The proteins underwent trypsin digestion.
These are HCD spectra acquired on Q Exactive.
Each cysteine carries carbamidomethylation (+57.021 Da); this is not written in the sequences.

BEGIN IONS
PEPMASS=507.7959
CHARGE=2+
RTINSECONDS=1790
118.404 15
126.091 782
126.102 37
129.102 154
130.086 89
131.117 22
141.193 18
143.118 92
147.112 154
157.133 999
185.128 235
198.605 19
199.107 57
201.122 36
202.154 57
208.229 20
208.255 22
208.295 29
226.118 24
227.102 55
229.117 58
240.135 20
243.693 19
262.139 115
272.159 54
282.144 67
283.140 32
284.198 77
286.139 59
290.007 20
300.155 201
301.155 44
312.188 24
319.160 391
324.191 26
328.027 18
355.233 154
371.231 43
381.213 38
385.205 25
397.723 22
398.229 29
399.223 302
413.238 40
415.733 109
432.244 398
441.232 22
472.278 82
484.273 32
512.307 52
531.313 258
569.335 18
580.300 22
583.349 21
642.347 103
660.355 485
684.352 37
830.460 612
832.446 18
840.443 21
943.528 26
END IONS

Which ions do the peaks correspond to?
147.112 → y1 +K
262.139 → y2 +D
319.160 → y3 +G
432.244 → y4 +L
531.313 → y5 +V
660.355 → y6 +E
830.460 → y7 +K[+42.0106]
415.733 → y7++
472.278 → y8++ +L
185.128 → b2 +AL
355.233 → b3 +K[+42.0106]
484.273 → b4 +E
583.349 → b5 +V
129.102 → y1-H2O
130.086 → y1-NH3
642.347 → y6-H2O
157.133 → a2
201.122 → internal EV-CO
229.117 → internal EV
272.159 → internal K[+42.0106]E-CO
282.144 → internal K[+42.0106]E-H2O
284.198 → internal LK[+42.0106]
286.139 → internal LGD
300.155 → internal K[+42.0106]E
381.213 → internal K[+42.0106]EV-H2O
385.205 → internal VLGD
399.223 → internal K[+42.0106]EV
413.238 → internal LK[+42.0106]E
512.307 → internal LK[+42.0106]EV
126.091 → Imm-K(ac)-NH3
143.118 → Imm-K(ac)

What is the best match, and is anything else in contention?
ALK[+42.0106]EVLGDK, probability 90%

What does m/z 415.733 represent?
m/z 415.733: y7++, the last 7 residues (KEVLGDK), charge 2+.